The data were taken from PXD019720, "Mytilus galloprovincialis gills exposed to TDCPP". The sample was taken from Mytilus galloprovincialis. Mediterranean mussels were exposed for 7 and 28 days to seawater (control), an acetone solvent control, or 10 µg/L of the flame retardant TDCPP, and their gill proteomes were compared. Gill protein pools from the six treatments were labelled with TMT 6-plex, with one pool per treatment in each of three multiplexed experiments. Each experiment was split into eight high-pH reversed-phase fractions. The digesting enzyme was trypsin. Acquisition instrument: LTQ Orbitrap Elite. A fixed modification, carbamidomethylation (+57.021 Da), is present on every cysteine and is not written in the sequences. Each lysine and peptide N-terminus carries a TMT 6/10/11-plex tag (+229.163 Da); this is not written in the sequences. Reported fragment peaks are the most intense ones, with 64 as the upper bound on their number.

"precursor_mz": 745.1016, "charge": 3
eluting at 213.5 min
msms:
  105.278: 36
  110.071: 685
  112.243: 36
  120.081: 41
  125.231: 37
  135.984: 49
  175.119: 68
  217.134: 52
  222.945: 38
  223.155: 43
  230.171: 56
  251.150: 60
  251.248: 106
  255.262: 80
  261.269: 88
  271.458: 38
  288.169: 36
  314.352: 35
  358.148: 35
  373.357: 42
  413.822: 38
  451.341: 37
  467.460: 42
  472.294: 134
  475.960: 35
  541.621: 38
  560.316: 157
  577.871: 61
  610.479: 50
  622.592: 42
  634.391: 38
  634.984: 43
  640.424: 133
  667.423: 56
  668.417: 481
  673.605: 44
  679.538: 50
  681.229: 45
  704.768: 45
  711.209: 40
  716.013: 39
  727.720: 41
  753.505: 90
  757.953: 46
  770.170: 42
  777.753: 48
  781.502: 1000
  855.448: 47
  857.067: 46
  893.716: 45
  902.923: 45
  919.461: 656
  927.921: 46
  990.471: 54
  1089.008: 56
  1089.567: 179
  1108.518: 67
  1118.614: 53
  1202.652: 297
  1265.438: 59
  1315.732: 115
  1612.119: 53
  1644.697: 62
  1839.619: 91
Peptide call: IEPVLHLLGIPFDTNVAR
Estimated confidence: 0.99
Next best: none found
PTMs: only the fixed ones | Share of listed intensity explained: 64% | Bond coverage: 9 of 17 | Taxon: Mytilus galloprovincialis | Order taken from the database: I1-E2, P3-V4, G9-I10, P11-D13, T14-A17
Fragment assignments: 110.071: imm H, 120.081: imm F, 175.119: y(1), 223.155: int LH-CO, 230.171: whole tag, 251.150: int LH, 472.294: b(2), 560.316: y(5), 640.424: a(4), 668.417: b(4), 753.505: a(5), 781.502: b(5), 919.461: y(8), 1089.567: y(10), 1202.652: y(11), 1315.732: y(12)